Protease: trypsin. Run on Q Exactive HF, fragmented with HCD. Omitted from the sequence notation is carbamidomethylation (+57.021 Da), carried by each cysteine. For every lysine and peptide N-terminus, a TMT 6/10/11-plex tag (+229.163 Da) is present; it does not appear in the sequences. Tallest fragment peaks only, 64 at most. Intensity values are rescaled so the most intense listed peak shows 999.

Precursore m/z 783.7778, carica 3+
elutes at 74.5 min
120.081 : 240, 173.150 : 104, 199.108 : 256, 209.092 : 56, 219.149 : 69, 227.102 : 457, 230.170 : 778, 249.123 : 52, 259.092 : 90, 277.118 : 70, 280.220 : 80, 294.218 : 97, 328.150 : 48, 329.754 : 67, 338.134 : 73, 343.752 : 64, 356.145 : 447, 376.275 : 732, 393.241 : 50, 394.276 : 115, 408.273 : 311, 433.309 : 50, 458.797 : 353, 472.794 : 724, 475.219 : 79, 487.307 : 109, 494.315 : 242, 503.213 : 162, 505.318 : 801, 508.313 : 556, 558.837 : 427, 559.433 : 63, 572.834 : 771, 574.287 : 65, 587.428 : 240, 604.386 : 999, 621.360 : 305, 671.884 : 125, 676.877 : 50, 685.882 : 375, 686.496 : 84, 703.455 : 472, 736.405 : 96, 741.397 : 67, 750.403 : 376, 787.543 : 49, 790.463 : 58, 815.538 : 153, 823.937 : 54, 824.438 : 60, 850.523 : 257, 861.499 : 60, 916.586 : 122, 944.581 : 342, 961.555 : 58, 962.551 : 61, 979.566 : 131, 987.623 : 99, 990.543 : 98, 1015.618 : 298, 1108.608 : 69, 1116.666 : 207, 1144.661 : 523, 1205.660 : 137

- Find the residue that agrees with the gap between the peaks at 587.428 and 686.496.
  The spacing of 99.068 matches valine (V), whose residue mass is 99.068.

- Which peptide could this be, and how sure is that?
  KVEEAEPEEFVVEK, 99%

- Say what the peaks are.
  imm. F = 120.081, int(EP-CO) = 199.108, int(EP-H2O) = 209.092, int(EP) = 227.102, whole tag = 230.170, int(EF-CO) = 249.123, int(EE) = 259.092, int(EF) = 277.118, b1 2+ = 294.218, int(EPE-H2O) = 338.134, b2 2+ = 343.752, int(EPE) = 356.145, y1 = 376.275, b3 2+ = 408.273, b4 2+ = 472.794, y2-H2O = 487.307, int(PEEF) = 503.213, y2 = 505.318, b5 2+ = 508.313, a1 = 559.433, b6 2+ = 572.834, b1 = 587.428, y3 = 604.386, b7 2+ = 621.360, b8-H2O 2+ = 676.877, b8 2+ = 685.882, b2 = 686.496, y4 = 703.455, b9-H2O 2+ = 741.397, b9 2+ = 750.403, a3 = 787.543, b3 = 815.538, b10 2+ = 823.937, b10 2+ isotope = 824.438, y5 = 850.523, a4 = 916.586, b4 = 944.581, y6-H2O = 961.555, y6-H2O isotope = 962.551, y6 = 979.566, a5 = 987.623, b5 = 1015.618, y7 = 1108.608, a6 = 1116.666, b6 = 1144.661, y8 = 1205.660